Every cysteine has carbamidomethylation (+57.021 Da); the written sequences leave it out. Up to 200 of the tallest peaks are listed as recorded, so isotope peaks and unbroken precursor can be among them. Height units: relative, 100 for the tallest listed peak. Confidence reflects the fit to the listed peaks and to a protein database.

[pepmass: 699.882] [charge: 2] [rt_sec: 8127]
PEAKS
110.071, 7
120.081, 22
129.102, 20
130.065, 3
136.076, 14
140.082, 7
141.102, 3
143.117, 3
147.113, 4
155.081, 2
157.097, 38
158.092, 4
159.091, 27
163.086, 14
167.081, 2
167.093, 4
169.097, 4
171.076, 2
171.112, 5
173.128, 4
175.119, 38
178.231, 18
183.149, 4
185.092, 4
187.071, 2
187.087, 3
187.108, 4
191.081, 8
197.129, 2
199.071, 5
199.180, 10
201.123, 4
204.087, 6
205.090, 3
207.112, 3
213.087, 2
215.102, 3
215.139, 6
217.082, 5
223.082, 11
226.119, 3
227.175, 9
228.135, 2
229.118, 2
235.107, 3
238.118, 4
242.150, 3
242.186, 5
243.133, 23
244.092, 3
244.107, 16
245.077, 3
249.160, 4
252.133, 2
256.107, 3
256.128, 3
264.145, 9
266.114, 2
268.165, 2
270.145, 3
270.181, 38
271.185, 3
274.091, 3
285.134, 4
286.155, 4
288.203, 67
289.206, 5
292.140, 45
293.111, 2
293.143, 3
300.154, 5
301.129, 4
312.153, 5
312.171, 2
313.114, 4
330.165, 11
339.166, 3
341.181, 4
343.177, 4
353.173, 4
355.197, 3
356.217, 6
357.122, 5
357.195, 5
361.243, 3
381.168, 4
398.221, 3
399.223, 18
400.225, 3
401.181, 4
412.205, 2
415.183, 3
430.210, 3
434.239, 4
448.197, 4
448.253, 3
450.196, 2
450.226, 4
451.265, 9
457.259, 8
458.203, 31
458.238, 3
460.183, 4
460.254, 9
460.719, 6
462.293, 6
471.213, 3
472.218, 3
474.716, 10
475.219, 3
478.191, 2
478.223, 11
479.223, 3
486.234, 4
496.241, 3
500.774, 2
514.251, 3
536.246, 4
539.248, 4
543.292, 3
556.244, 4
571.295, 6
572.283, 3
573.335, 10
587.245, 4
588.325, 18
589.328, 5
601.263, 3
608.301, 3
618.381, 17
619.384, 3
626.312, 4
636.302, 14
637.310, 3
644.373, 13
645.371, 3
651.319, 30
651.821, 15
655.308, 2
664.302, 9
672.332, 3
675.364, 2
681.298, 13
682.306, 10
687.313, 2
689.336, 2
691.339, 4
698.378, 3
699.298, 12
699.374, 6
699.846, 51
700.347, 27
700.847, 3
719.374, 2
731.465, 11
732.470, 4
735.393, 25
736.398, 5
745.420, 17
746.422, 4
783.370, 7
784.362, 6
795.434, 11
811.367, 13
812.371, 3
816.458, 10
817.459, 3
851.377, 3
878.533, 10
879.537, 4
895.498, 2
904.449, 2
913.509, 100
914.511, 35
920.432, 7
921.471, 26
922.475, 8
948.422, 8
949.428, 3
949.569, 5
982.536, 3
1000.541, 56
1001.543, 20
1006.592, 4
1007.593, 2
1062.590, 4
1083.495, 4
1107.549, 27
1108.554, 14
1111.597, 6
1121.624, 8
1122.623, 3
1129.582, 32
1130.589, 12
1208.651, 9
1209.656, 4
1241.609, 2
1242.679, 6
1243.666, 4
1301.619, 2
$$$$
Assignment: [+43.0058]-LLESPATALGDIR, fairly confident, 90%
Modified residues: carbamylation on the N-terminus; Calculated monoisotopic mass: 1397.7514 Da; Bond coverage: 11 of 12; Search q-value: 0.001; Taxon: Homo sapiens; Measured neutral mass: 1397.749 Da
What each peak is: y1 175.119; y2 288.203; y4 460.254; y5 573.335; y6 644.373; y7 745.420; y8 816.458; y9 913.509; y9²⁺ 457.259; y10 1000.541; y10²⁺ 500.774; y11 1129.582; y12 1242.679; b1 157.097; b2 270.181; b3 399.223; y1-NH3 158.092; y9-H2O 895.498; y9-H2O²⁺ 448.253; y10-H2O 982.536; a1 129.102; a2 242.186; internal-SPA-H2O 238.118; internal-ALG 242.150; internal-PAT-H2O 252.133; internal-SPA 256.128; internal-PAT 270.145; internal-LES-H2O 312.153; internal-LES 330.165; internal-PATA 341.181; b2+i 271.185; y2+i 289.206; b3+i 400.225; y6+i 645.371; y7+i 746.422; y8+i 817.459; y9+i 914.511; y10+i 1001.543; y11+i 1130.589

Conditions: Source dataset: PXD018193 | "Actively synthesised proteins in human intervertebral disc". The sample was sourced from Homo sapiens. Sample details: material: annulus fibrosus; treatment: ex vivo explant culture with heavy arginine and lysine in hypoxia (1% oxygen); time: 7 days; medium: arginine- and lysine-free alpha-MEM with 10% dialysed FBS, Arg6 and Lys4. For digestion, trypsin was used. Spectra from Orbitrap Fusion Lumos, fragmentation method HCD.